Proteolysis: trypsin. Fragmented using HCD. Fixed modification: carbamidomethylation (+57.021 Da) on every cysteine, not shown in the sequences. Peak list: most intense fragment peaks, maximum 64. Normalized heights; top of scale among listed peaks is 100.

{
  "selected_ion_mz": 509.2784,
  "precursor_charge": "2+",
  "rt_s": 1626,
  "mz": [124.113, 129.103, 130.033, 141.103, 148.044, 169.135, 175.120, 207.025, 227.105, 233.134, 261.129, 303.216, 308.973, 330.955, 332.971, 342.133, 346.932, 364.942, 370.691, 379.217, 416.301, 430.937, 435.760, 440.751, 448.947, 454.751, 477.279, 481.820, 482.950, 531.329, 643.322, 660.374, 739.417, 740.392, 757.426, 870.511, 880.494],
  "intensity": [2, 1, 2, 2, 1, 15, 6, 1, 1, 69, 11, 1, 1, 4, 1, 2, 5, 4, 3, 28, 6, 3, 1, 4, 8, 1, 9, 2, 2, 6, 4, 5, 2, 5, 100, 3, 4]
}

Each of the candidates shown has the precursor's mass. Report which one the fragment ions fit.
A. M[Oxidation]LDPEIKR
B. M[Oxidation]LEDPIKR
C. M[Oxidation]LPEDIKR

Answer: C (M[Oxidation]LPEDIKR). Matching the b and y ions to the spectrum gives 8 for A, 8 for B and 10 for C.

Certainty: confident, 99%
Fragment ions: 175.120 [y1], 303.216 [y2], 416.301 [y3], 531.329 [y4], 660.374 [y5], 757.426 [y6], 379.217 [y6^2+], 870.511 [y7], 435.760 [y7^2+], 261.129 [b2], 739.417 [y6-H2O], 233.134 [a2], 477.279 [prec-CH4SO^2+], 227.105 [int. PE], 342.133 [int. PED]